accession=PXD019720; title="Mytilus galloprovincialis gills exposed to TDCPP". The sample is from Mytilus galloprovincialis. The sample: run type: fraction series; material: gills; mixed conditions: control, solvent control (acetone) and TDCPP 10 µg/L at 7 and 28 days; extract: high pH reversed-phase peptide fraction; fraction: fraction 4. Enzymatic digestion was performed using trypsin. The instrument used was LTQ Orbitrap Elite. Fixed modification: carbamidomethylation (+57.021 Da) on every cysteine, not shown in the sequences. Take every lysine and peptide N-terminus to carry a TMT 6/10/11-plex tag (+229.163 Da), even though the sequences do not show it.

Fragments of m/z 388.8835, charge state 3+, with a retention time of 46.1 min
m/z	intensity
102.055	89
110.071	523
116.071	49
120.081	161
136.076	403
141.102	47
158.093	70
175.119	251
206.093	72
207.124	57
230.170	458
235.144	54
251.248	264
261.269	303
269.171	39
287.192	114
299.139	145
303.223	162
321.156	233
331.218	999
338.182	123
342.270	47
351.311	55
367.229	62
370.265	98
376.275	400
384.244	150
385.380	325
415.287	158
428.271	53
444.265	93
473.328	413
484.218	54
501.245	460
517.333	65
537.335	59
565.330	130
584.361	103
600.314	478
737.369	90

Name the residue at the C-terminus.
R, arginine.

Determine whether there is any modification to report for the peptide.
Negative.

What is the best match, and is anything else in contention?
  TPHVYYR, 99%

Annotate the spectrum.
175.12 is y1+, 338.18 is y2+, 501.25 is y3+, 600.31 is y4+, 737.37 is y5+, 331.22 is b1+, 428.27 is b2+, 565.33 is b3+, 158.09 is y1-NH3+, 321.16 is y2-NH3+, 484.22 is y3-NH3+, 303.22 is a1+, 537.34 is a3+, 110.07 is H immonium, 136.08 is Y immonium, 230.17 is tag ion

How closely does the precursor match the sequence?
The calculated m/z comes out at 388.8836, for an error of -0.3 ppm.

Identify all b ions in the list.
b1, b2 and b3.